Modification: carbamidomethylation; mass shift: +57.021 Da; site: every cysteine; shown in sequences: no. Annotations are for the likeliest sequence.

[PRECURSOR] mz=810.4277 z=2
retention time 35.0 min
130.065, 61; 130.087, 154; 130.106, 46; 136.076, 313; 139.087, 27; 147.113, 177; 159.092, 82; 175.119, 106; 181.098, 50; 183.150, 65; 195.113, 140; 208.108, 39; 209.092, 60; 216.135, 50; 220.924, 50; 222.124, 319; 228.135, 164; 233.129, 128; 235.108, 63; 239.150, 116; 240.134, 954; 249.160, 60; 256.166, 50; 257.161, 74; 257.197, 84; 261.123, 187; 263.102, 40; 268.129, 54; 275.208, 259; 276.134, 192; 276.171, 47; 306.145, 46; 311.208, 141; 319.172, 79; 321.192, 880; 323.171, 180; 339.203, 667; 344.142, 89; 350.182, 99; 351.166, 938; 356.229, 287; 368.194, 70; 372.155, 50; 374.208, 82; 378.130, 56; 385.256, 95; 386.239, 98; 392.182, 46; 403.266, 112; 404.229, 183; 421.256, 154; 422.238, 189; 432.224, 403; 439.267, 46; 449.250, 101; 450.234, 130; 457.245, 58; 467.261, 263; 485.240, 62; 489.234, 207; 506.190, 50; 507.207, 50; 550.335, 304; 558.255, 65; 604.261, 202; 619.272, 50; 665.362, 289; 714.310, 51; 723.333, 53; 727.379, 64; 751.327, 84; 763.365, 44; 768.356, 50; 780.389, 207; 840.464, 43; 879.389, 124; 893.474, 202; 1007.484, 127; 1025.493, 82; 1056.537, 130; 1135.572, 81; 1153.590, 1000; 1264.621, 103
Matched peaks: 147.113: y1 | 275.208: y2 | 403.266: y3 | 550.335: y4 | 665.362: y5 | 780.389: y6 | 893.474: y7 | 1056.537: y8 | 1153.590: y9 | 240.134: b2 | 339.203: b3 | 467.261: b4 | 727.379: b6 | 840.464: b7 | 130.087: y1-NH3 | 257.197: y2-H2O | 385.256: y3-H2O | 386.239: y3-NH3 | 763.365: y6-NH3 | 1135.572: y9-H2O | 1264.621: y10-NH3 | 222.124: b2-H2O | 321.192: b3-H2O | 449.250: b4-H2O | 450.234: b4-NH3 | 311.208: a3 | 439.267: a4 | 228.135: internal VQ | 233.129: internal PY-CO | 235.108: internal DF-CO | 257.161: internal QK | 261.123: internal PY | 263.102: internal DF | 276.134: internal FQ | 356.229: internal KVQ | 374.208: internal PYL | 378.130: internal DDF | 392.182: internal YLD | 404.229: internal FQK | 489.234: internal PYLD | 506.190: internal DDFQ | 507.207: internal YLDD | 604.261: internal PYLDD | 751.327: internal PYLDDF | 136.076: Imm-Y
Top candidate: (pyro)-QKVQPYLDDFQKK
Probability correct: 0.99
Lower-ranked matches: none close
Modified residues: cyclisation to pyroglutamate on the N-terminus
Calculated mass: 1618.8355 Da
Bond coverage: 11 of 12
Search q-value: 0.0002
Source protein: Apolipoprotein A-I (APOA1, A0A9L0RR06)
Taxon: Equus caballus
Stretches of unproven order: Q1-K2

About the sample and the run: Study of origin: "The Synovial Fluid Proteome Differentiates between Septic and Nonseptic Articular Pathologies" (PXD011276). The sample was prepared from Equus caballus. Digestion of the proteins employed trypsin. Instrument of acquisition: Q Exactive.